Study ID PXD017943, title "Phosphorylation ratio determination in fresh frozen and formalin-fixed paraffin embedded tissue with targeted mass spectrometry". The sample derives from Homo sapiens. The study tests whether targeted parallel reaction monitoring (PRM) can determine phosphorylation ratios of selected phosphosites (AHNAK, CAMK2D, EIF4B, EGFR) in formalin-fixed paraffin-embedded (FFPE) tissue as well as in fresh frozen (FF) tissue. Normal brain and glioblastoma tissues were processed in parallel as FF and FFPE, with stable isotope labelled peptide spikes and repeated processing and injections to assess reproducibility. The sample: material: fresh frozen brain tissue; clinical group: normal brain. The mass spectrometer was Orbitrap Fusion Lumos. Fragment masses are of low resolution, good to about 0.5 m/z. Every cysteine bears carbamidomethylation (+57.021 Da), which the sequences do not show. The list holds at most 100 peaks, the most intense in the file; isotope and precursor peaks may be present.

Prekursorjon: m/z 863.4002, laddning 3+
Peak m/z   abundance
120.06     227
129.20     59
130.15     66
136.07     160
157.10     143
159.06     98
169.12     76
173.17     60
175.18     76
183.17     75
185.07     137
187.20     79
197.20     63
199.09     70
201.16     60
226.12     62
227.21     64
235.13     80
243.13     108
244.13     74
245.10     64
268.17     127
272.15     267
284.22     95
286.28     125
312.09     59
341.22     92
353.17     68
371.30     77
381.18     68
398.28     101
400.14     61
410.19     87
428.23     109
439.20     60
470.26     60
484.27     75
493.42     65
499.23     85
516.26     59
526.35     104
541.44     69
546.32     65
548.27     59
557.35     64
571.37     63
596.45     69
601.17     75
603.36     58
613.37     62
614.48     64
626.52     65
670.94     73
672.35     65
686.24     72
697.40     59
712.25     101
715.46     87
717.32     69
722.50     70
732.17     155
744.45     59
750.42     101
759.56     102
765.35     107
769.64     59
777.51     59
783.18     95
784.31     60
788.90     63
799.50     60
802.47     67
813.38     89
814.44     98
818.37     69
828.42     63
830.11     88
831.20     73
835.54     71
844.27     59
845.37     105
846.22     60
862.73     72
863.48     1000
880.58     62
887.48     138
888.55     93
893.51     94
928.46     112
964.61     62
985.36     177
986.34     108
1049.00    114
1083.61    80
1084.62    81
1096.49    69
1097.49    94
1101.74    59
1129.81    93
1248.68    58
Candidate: LATLFGGPADTGFLNQGDTWSS(+79.97)PR (99%)
Formula: C112H167N30O39P
Calculated mass: 2587.1744 Da
Precursor mass error: +1.7 ppm
Explained intensity: 32%
Cleavages seen: 16 of 23
Organism: Homo sapiens
Peak labels:
y1	175.18
y2	272.15
y3	439.20
y4	526.35
y5	712.25
y6	813.38
y7	928.46
y8	985.36
y8++	493.42
y9++	557.35
y11++	670.94
y12++	744.45
b2	185.07
b3	286.28
b5	546.32
b6	603.36
b9	828.42
b13	1248.68
b16++	802.47
y3-H3PO4	341.22
y4-H3PO4	428.23
y8-H3PO4	887.48
b3-H2O	268.17
b14-H2O++	672.35
a4	371.30
a2 or y1-H2O	157.10
F immonium	120.06
W immonium	159.06
y8 iso1	986.34